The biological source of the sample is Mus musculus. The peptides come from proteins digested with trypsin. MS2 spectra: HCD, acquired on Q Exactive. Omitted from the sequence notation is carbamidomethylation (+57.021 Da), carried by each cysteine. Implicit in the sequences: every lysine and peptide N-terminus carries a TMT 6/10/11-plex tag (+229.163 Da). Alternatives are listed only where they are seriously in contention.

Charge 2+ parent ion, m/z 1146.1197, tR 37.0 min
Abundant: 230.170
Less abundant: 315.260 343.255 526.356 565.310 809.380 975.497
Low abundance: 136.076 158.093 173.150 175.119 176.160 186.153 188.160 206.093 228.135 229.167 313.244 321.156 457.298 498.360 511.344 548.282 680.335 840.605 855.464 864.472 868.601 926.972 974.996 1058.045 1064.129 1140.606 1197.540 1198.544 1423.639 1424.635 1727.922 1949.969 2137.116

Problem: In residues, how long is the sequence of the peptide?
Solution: 16 residues long.

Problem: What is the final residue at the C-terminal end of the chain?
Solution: Arginine (R).

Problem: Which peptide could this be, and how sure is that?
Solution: LPAKPEVSSDEDVQYR (99%)

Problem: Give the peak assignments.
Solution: 136.076 Y immonium | 158.093 y1-NH3 | 175.119 y1 | 228.135 int(VQ) | 230.170 intact tag | 315.260 a1 | 321.156 y2-NH3 | 343.255 b1 | 511.344 b3 | 526.356 int(PAK) | 548.282 y4-NH3 | 565.310 y4 | 680.335 y5 | 809.380 y6 | 840.605 a4 | 868.601 b4 | 974.996 y15^2 | 975.497 y15^2 iso1 | 1197.540 y10 | 1423.639 y12 | 1424.635 y12 iso1

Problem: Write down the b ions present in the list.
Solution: b1, b3 and b4.